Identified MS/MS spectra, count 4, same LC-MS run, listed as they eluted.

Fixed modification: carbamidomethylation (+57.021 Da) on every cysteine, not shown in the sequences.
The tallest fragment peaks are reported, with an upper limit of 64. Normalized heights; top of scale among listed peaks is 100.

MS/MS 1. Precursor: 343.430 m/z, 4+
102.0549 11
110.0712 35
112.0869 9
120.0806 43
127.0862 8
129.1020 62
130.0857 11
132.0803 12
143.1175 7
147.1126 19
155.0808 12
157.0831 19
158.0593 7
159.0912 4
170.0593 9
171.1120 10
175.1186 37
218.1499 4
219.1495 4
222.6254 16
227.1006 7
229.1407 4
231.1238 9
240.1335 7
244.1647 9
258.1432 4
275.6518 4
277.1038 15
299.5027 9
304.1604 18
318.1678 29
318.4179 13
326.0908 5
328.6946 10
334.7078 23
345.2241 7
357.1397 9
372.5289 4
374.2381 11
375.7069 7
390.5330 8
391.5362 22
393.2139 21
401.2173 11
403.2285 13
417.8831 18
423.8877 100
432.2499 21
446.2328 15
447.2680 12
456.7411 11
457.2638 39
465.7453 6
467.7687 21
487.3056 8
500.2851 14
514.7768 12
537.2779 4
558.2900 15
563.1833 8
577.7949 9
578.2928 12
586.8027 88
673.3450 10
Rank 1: TPGSDKERPVER
Match confidence: confident
Formula: C56H95N19O21
Calculated monoisotopic mass: 1369.6950 Da
Bond coverage: 11 of 11
Protein match: Probable fibrosin-1 (FBRS, Q9HAH7)
Taxon: Homo sapiens
Annotation:
102.0549 11 E immonium
110.0712 35 unassigned
112.0869 9 R-NH3 immonium
120.0806 43 unassigned
127.0862 8 int. PG-CO
129.1020 62 unassigned
130.0857 11 unassigned
132.0803 12 unassigned
143.1175 7 unassigned
147.1126 19 unassigned
155.0808 12 int. PG
157.0831 19 unassigned
158.0593 7 unassigned
159.0912 4 unassigned
170.0593 9 unassigned
171.1120 10 a2
175.1186 37 y1
218.1499 4 unassigned
219.1495 4 unassigned
222.6254 16 unassigned
227.1006 7 unassigned
229.1407 4 unassigned
231.1238 9 unassigned
240.1335 7 int. KE-H2O
244.1647 9 unassigned
258.1432 4 int. KE
275.6518 4 unassigned
277.1038 15 unassigned
299.5027 9 unassigned
304.1604 18 y2
318.1678 29 y11++++
318.4179 13 y11++++ M+1
326.0908 5 unassigned
328.6946 10 y5++
334.7078 23 unassigned
345.2241 7 unassigned
357.1397 9 int. PGSD
372.5289 4 y9+++
374.2381 11 unassigned
375.7069 7 unassigned
390.5330 8 unassigned
391.5362 22 y10+++
393.2139 21 y6++
401.2173 11 unassigned
403.2285 13 y3
417.8831 18 unassigned
423.8877 100 y11+++
432.2499 21 unassigned
446.2328 15 unassigned
447.2680 12 unassigned
456.7411 11 unassigned
457.2638 39 y7++
465.7453 6 unassigned
467.7687 21 unassigned
487.3056 8 unassigned
500.2851 14 y4
514.7768 12 y8++
537.2779 4 unassigned
558.2900 15 y9++
563.1833 8 unassigned
577.7949 9 y10-H2O++
578.2928 12 y10-NH3++
586.8027 88 y10++
673.3450 10 unassigned

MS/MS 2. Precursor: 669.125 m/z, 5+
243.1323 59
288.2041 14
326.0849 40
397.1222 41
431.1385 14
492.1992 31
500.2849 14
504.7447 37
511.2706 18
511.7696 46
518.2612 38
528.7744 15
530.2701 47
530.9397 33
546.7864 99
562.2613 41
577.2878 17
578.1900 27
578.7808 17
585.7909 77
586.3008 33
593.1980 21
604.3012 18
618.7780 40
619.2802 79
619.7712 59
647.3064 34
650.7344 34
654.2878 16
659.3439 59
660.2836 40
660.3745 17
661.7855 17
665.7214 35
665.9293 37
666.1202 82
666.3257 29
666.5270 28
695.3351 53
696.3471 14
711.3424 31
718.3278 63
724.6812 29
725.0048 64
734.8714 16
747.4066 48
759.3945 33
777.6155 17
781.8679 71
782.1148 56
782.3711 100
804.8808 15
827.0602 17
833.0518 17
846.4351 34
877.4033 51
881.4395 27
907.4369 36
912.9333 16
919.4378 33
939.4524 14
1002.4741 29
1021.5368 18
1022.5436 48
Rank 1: KGKADAGKEGNNPAENGDAKTDQAQKAEGAGDAK
Match confidence: fairly confident
Formula: C134H221N45O55
Calculated monoisotopic mass: 3340.5880 Da
Bond coverage: 11 of 33
Protein match: Non-histone chromosomal protein HMG-17 (HMGN2, P05204)
Taxon: Homo sapiens
Annotation:
243.1323 59 unassigned
288.2041 14 unassigned
326.0849 40 unassigned
397.1222 41 unassigned
431.1385 14 unassigned
492.1992 31 unassigned
500.2849 14 b5
504.7447 37 unassigned
511.2706 18 unassigned
511.7696 46 unassigned
518.2612 38 y6
528.7744 15 b11++
530.2701 47 y16+++
530.9397 33 unassigned
546.7864 99 unassigned
562.2613 41 unassigned
577.2878 17 b12-NH3++
578.1900 27 unassigned
578.7808 17 y12-NH3++
585.7909 77 b12++
586.3008 33 unassigned
593.1980 21 unassigned
604.3012 18 unassigned
618.7780 40 unassigned
619.2802 79 unassigned
619.7712 59 unassigned
647.3064 34 y7
650.7344 34 unassigned
654.2878 16 unassigned
659.3439 59 unassigned
660.2836 40 unassigned
660.3745 17 unassigned
661.7855 17 unassigned
665.7214 35 precursor-NH3^5
665.9293 37 unassigned
666.1202 82 unassigned
666.3257 29 unassigned
666.5270 28 unassigned
695.3351 53 y14++
696.3471 14 unassigned
711.3424 31 unassigned
718.3278 63 y8
724.6812 29 y22+++
725.0048 64 unassigned
734.8714 16 unassigned
747.4066 48 unassigned
759.3945 33 y15++
777.6155 17 unassigned
781.8679 71 unassigned
782.1148 56 unassigned
782.3711 100 b16-H2O++
804.8808 15 unassigned
827.0602 17 unassigned
833.0518 17 unassigned
846.4351 34 y9
877.4033 51 b18++
881.4395 27 unassigned
907.4369 36 unassigned
912.9333 16 b19++
919.4378 33 unassigned
939.4524 14 unassigned
1002.4741 29 y20++
1021.5368 18 unassigned
1022.5436 48 unassigned

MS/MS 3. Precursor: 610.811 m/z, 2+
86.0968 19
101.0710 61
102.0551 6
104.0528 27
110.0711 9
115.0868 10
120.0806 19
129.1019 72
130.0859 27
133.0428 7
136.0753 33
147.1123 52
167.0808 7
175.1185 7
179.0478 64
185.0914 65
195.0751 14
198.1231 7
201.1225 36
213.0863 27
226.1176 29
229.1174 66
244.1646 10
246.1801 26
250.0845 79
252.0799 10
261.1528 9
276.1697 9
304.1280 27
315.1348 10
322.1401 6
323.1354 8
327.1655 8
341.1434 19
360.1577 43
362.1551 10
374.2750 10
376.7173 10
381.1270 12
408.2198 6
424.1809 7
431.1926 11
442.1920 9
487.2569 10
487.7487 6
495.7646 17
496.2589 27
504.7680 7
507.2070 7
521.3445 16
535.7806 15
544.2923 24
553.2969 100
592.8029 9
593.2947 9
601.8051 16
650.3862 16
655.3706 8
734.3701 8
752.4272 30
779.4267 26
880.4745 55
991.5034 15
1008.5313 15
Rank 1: DPQTEEFKVK
Match confidence: confident
Formula: C54H85N13O19
Calculated monoisotopic mass: 1219.6085 Da
Bond coverage: 9 of 9
Protein match: 17S U2 SnRNP complex component HTATSF1 (HTATSF1, O43719)
Taxon: Homo sapiens
Annotation:
86.0968 19 unassigned
101.0710 61 Q immonium
102.0551 6 E immonium
104.0528 27 unassigned
110.0711 9 unassigned
115.0868 10 unassigned
120.0806 19 F immonium
129.1019 72 y1-H2O
130.0859 27 y1-NH3
133.0428 7 unassigned
136.0753 33 unassigned
147.1123 52 y1
167.0808 7 unassigned
175.1185 7 unassigned
179.0478 64 unassigned
185.0914 65 a2
195.0751 14 b2-H2O
198.1231 7 int. PQ-CO
201.1225 36 unassigned
213.0863 27 b2
226.1176 29 int. PQ
229.1174 66 unassigned
244.1646 10 unassigned
246.1801 26 y2
250.0845 79 unassigned
252.0799 10 unassigned
261.1528 9 unassigned
276.1697 9 int. FK
304.1280 27 unassigned
315.1348 10 unassigned
322.1401 6 unassigned
323.1354 8 b3-H2O
327.1655 8 int. PQT
341.1434 19 b3
360.1577 43 unassigned
362.1551 10 unassigned
374.2750 10 y3
376.7173 10 unassigned
381.1270 12 unassigned
408.2198 6 unassigned
424.1809 7 b4-H2O
431.1926 11 unassigned
442.1920 9 b4
487.2569 10 unassigned
487.7487 6 unassigned
495.7646 17 y8-H2O++
496.2589 27 y8-NH3++
504.7680 7 y8++
507.2070 7 int. TEEF
521.3445 16 y4
535.7806 15 unassigned
544.2923 24 y9-H2O++
553.2969 100 y9++
592.8029 9 unassigned
593.2947 9 unassigned
601.8051 16 precursor-H2O++
650.3862 16 y5
655.3706 8 unassigned
734.3701 8 unassigned
752.4272 30 unassigned
779.4267 26 y6
880.4745 55 y7
991.5034 15 y8-NH3
1008.5313 15 y8

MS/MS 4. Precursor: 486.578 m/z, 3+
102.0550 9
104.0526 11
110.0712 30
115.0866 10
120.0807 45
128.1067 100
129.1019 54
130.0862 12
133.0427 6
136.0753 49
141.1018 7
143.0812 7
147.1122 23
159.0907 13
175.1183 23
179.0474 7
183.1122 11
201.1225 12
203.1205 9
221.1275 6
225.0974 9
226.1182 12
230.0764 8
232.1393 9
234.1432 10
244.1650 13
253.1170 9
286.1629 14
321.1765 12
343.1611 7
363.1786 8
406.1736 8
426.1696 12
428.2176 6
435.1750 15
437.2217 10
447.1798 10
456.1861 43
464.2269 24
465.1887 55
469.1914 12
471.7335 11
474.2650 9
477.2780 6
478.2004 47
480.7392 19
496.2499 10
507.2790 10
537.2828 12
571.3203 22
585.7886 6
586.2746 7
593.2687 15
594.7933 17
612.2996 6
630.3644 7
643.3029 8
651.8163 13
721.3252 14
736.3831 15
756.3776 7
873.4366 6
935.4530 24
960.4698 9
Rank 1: [Acetyl]-INDISHTQSVSSK
Match confidence: confident
Formula: C60H100N18O24
Calculated monoisotopic mass: 1456.7158 Da
Bond coverage: 10 of 12
Protein match: Leptin (LEP, P41159)
Taxon: Homo sapiens
Annotation:
102.0550 9 unassigned
104.0526 11 unassigned
110.0712 30 H immonium
115.0866 10 unassigned
120.0807 45 unassigned
128.1067 100 a1
129.1019 54 y1-H2O
130.0862 12 y1-NH3
133.0427 6 unassigned
136.0753 49 unassigned
141.1018 7 unassigned
143.0812 7 unassigned
147.1122 23 y1
159.0907 13 unassigned
175.1183 23 unassigned
179.0474 7 unassigned
183.1122 11 unassigned
201.1225 12 unassigned
203.1205 9 unassigned
221.1275 6 unassigned
225.0974 9 unassigned
226.1182 12 unassigned
230.0764 8 unassigned
232.1393 9 unassigned
234.1432 10 y2
244.1650 13 unassigned
253.1170 9 b2-NH3
286.1629 14 unassigned
321.1765 12 y3
343.1611 7 int. NDI
363.1786 8 unassigned
406.1736 8 unassigned
426.1696 12 unassigned
428.2176 6 y8-H2O++
435.1750 15 unassigned
437.2217 10 y8++
447.1798 10 unassigned
456.1861 43 unassigned
464.2269 24 unassigned
465.1887 55 unassigned
469.1914 12 unassigned
471.7335 11 y9-H2O++
474.2650 9 unassigned
477.2780 6 unassigned
478.2004 47 unassigned
480.7392 19 y9++
496.2499 10 unassigned
507.2790 10 y5
537.2828 12 y10++
571.3203 22 unassigned
585.7886 6 y11-H2O++
586.2746 7 y11-NH3++
593.2687 15 unassigned
594.7933 17 y11++
612.2996 6 unassigned
630.3644 7 unassigned
643.3029 8 y12-NH3++
651.8163 13 y12++
721.3252 14 unassigned
736.3831 15 y7
756.3776 7 unassigned
873.4366 6 y8
935.4530 24 unassigned
960.4698 9 y9

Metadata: Sample from Homo sapiens. Sample details: strain: K562; treatment: none (nuclear proteome); extract: nuclear extract, FASP digest; method: label-free, UPS2 spike-in. enzyme=trypsin. Peptide fragmentation: HCD.